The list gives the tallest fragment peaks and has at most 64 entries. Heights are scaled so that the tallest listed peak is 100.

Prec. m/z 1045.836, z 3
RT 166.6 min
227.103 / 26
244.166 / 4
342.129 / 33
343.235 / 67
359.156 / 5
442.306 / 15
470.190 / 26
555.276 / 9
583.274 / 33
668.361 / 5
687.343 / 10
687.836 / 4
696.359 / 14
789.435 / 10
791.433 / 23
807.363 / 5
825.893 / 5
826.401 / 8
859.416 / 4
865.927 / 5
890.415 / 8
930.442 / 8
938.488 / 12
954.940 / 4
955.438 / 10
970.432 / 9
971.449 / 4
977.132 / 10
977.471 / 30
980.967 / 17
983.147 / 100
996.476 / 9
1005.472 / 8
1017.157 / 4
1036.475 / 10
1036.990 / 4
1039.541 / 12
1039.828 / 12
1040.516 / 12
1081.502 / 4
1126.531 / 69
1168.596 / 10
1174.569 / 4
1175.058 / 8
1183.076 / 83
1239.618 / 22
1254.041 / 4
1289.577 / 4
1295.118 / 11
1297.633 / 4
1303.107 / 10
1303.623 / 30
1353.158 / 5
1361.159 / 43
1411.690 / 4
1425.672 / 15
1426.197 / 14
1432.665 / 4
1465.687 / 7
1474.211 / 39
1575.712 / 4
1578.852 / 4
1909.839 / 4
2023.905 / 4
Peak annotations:
227.103  PE internal
342.129  PED internal
343.235  y3
359.156  QTE internal
442.306  y4
470.190  PEDQ internal
583.274  PEDQI internal
696.359  PEDQIL internal
791.433  y7
865.927  y14++
930.442  y15++
938.488  y8
980.967  y16++
983.147  y24+++
1036.475  y17-NH3++
1039.541  y9
1039.828  prec-H2O+++
1126.531  y18++
1168.596  y10
1174.569  y19-NH3++
1183.076  y19++
1239.618  y20++
1295.118  y21-NH3++
1297.633  y11
1303.623  y21++
1361.159  y22++
1411.690  y12
1425.672  y23++
1465.687  y24-NH3++
1474.211  y24++
Match: STPEDQILYQTERYNEETFGYEVPVK 99%
Monoisotopic mass: 3134.4720 Da
Matched intensity: 76%
Backbone bonds with an ion: 18 of 25
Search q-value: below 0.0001
Protein's organism: Mus musculus
Precursor neutral mass: 3134.486 Da
Stretches of unproven order: S1-T2, Y9-Q10, R13-Y14, G20-E22, P24-K26

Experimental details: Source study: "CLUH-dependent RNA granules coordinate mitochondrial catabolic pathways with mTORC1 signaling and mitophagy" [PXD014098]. The analysed material came from Mus musculus. Sample conditions: material: primary hepatocytes; genotype: liver-specific Cluh knockout. The digestion used trypsin. Instrument and fragmentation method: Q Exactive, HCD.